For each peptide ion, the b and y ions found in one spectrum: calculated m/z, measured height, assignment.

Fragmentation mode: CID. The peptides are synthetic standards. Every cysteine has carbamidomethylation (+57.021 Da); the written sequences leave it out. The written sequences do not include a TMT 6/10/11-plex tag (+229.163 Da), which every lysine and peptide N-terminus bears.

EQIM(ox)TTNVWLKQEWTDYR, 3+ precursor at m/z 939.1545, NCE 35
338.182	65	y2
359.213	6	b1
487.271	12	b2
600.355	6	b3
740.336	12	y5
910.013	12	b11++
974.042	6	b12++
984.512	6	y13++
997.437	6	y7
1038.564	18	b13++
1131.603	6	b14++
1162.598	6	b8
1239.641	100	b16++

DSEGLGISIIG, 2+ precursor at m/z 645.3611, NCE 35
189.123	12	y2
389.239	37	y4
559.345	25	y6
561.272	12	b3
731.377	25	b5
901.483	100	b7
1101.599	87	b9

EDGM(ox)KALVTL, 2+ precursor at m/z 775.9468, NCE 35
359.213	14	b1
445.302	2	y4
474.240	89	b2
516.339	3	y5
518.281	5	b5++
531.261	11	b3
539.331	3	y8++
553.799	12	b6++
610.341	45	b7++
659.876	100	b8++
678.297	31	b4
710.400	48	b9++
873.597	3	y6
1077.654	28	y8
1192.681	5	y9
1219.676	2	b7

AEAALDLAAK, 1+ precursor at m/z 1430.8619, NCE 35
430.250	5	b2
447.313	10	y2
501.287	15	b3
518.350	13	y3
572.324	11	b4
631.434	53	y4
685.408	20	b5
746.461	11	y5
800.435	100	b6
859.545	7	y6
913.519	41	b7
930.582	8	y7
984.556	54	b8
1001.619	31	y8
1055.593	49	b9
1130.662	9	y9

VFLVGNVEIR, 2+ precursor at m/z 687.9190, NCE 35
288.203	69	y2
329.239	35	b1
417.246	1	y3
476.307	32	b2
516.314	3	y4
589.391	70	b3
630.357	5	y5
745.481	9	b5
786.447	33	y7
859.524	20	b6
899.531	27	y8
958.592	17	b7
1046.599	85	y9
1087.635	100	b8
1200.719	13	b9

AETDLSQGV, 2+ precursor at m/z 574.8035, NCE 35
175.108	6	y2
301.207	2	b1
303.166	21	y3
390.198	32	y4
430.250	8	b2
503.282	11	y5
531.298	13	b3
618.309	2	y6
646.325	28	b4
719.357	2	y7
759.409	100	b5
846.441	60	b6
848.400	2	y8
974.499	34	b7
1031.521	8	b8